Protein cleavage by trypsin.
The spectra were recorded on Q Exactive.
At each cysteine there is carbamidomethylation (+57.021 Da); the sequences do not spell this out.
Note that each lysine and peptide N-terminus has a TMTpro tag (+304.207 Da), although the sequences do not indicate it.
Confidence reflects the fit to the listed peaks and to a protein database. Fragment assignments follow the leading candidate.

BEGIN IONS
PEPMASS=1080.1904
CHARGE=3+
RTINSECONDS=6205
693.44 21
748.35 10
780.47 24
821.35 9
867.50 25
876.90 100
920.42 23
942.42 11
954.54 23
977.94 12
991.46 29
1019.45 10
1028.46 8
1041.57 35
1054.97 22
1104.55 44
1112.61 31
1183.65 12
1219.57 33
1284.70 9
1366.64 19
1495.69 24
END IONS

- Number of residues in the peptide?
  23 amino acid residues.

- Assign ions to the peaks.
  693.44 y3, 780.47 y4, 821.35 b3, 867.50 y5, 920.42 b4, 954.54 y6, 991.46 b5, 1041.57 y7, 1104.55 b6, 1112.61 y8, 1183.65 y9, 1219.57 b7, 1284.70 y10, 1366.64 b8, 1495.69 b9

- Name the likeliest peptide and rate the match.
  LCY[+79.9663]VALDFEQEMATAASSSSLEK (prob. 99%)